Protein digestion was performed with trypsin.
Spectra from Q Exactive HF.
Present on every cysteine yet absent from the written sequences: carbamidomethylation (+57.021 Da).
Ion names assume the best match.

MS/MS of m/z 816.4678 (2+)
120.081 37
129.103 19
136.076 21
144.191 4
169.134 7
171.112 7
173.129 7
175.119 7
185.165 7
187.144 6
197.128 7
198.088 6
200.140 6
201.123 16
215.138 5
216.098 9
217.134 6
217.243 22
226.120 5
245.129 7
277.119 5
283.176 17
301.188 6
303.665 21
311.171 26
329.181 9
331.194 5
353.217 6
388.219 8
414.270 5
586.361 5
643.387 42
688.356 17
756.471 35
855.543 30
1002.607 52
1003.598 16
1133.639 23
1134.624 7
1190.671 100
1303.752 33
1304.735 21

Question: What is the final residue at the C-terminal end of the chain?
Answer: Arginine (R).

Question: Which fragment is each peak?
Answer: 175.119: y_1 +R; 586.361: y_5; 643.387: y_6 +G; 756.471: y_7 +I; 855.543: y_8 +V; 1002.607: y_9 +F; 1133.639: y_10 +M; 1190.671: y_11 +G; 1303.752: y_12 +L; 216.098: b_3 +GAS; 329.181: b_4 +I; 198.088: b_3-H2O; 311.171: b_4-H2O; 301.188: a_4; 171.112: LG internal; 173.129: SI-CO internal; 201.123: SI internal; 120.081: immonium F

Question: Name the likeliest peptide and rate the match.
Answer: GASILGMFVIGALVQR
Certainty: 0.99

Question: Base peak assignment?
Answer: m/z 1190.671: y_11, the last 11 residues (GMFVIGALVQR), charge 1+.

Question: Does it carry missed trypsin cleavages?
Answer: No site was missed.

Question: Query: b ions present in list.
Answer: b3 and b4.